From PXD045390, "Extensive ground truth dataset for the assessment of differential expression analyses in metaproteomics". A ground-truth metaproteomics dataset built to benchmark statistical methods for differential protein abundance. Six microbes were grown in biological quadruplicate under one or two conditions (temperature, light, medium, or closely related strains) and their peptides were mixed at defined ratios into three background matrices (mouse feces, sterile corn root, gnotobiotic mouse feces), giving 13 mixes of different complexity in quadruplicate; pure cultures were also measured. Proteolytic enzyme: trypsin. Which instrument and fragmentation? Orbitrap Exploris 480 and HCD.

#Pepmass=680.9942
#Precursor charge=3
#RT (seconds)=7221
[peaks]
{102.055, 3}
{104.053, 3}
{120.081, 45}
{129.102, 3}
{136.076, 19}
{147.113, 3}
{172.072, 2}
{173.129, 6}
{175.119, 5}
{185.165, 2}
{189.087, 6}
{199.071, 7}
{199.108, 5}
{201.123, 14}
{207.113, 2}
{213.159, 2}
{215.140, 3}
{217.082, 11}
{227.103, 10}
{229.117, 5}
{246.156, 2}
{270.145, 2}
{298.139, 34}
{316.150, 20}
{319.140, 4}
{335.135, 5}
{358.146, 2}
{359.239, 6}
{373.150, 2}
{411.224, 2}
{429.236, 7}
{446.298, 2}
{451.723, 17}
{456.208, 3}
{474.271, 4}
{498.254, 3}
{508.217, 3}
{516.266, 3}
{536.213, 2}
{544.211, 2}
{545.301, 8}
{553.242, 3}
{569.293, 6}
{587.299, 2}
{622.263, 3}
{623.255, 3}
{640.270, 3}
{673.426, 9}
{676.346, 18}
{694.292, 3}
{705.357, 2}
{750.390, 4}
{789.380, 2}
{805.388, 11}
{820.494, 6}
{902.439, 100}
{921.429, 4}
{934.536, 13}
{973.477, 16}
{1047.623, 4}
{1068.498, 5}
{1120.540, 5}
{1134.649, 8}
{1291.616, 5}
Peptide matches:
* DTVLSAYGNFAPEMADIAR: 0.99
Mods: none
Precursor mass error: -0.7 ppm
Intensity explained: 83%
Precursor neutral mass: 2039.961 Da
Identified fragments:
- 102.055: imm E
- 104.053: imm M
- 120.081: imm F
- 136.076: imm Y
- 172.072: GN internal
- 173.129: TV-CO internal
- 175.119: y(1)
- 185.165: VL-CO internal
- 189.087: a(2)
- 199.071: b(2)-H2O
- 199.108: PE-CO internal
- 201.123: TV internal
- 213.159: VL internal
- 217.082: b(2)
- 227.103: PE internal
- 229.117: DI internal
- 246.156: y(2)
- 298.139: b(3)-H2O
- 316.150: b(3)
- 319.140: GNF internal
- 335.135: YGN internal
- 359.239: y(3)
- 411.224: b(4)-H2O
- 429.236: b(4)
- 451.723: y(8)²⁺
- 474.271: y(4)
- 498.254: b(5)-H2O
- 516.266: b(5)
- 544.211: PEMAD internal
- 545.301: y(5)
- 569.293: b(6)-H2O
- 587.299: b(6)
- 676.346: y(6)
- 789.380: b(8)-H2O
- 805.388: y(7)
- 902.439: y(8)
- 921.429: b(9)
- 973.477: y(9)
- 1068.498: b(10)
- 1120.540: y(10)
- 1291.616: y(12)